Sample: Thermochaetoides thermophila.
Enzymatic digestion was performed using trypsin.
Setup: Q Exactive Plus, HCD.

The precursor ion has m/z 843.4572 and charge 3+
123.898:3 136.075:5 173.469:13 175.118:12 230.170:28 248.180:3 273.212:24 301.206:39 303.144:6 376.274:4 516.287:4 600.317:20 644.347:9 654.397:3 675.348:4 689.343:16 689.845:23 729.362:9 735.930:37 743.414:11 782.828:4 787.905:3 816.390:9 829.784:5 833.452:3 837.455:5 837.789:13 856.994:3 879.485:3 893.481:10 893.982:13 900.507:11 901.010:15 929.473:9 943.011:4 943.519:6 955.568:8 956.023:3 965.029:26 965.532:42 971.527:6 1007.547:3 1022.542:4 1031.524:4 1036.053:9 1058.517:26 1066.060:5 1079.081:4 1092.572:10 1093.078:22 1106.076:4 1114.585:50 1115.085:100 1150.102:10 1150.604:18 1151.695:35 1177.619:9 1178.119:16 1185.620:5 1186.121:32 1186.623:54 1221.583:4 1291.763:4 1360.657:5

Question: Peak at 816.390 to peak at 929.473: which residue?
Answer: Here the gap is 113.083, a match for leucine or isoleucine (L/I) with its residue mass of 113.084.

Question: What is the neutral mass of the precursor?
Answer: 2527.350 Da [(m/z − 1.00728) × 3].

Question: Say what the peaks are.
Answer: 175.12 is y(1); 516.29 is y(5); 644.35 is y(7); 743.41 is y(8); 955.57 is y(10); 1151.70 is y(12); 654.40 is y(13)++; 735.93 is y(14)++; 856.99 is y(16)++; 900.51 is y(17)++; 965.03 is y(18)++; 1022.54 is y(19)++; 1066.06 is y(20)++; 1114.59 is y(21)++; 301.21 is b(1); 600.32 is b(4); 729.36 is b(5); 816.39 is b(6); 929.47 is b(7); 1058.52 is b(8); 1221.58 is b(9); 689.34 is b(10)++; 893.48 is b(14)++; 943.01 is b(15)++; 971.53 is b(16)++; 1092.57 is b(19)++; 1177.62 is b(21)++; 956.02 is y(18)-H2O++; 1106.08 is y(21)-NH3++; 1360.66 is b(10)-NH3; 273.21 is a(1); 837.46 is parent-H2O+++; 837.79 is parent-NH3+++; 136.08 is immonium Y; 230.17 is cleaved tag; 689.85 is b(10)++ isotope; 893.98 is b(14)++ isotope; 901.01 is y(17)++ isotope; 943.52 is b(15)++ isotope; 965.53 is y(18)++ isotope; 1093.08 is b(19)++ isotope; 1115.09 is y(21)++ isotope; 1178.12 is b(21)++ isotope

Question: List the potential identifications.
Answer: [TMT6plex]-APSDESLEYRPVLVVGAGNIGR, 99%

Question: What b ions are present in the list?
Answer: b1, b4, b5, b6, b7, b8, b9, b10, b14, b15, b16, b19 and b21.